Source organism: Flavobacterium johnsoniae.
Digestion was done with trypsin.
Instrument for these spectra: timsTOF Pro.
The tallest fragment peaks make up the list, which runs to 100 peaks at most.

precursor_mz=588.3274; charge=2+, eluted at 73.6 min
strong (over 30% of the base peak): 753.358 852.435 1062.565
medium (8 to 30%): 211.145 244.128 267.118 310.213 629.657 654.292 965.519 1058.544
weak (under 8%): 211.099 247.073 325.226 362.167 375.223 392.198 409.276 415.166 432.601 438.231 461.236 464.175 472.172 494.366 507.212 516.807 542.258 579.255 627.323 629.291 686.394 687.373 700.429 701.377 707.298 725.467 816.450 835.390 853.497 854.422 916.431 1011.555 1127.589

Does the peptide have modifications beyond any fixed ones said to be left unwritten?
Nope.

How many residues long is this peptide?
10 residues.

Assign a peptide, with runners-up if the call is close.
- LPIVVFDMNK (99%)

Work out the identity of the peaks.
392.198 is y3, 654.292 is y5, 753.358 is y6, 852.435 is y7, 965.519 is y8, 1062.565 is y9, 211.145 is b2, 244.128 is y2-NH3, 835.390 is y7-NH3, 310.213 is internal-PIV

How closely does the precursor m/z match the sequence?
The m/z calculates to 588.3283, so the error is -1.5 ppm.

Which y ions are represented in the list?
y3, y5, y6, y7, y8 and y9.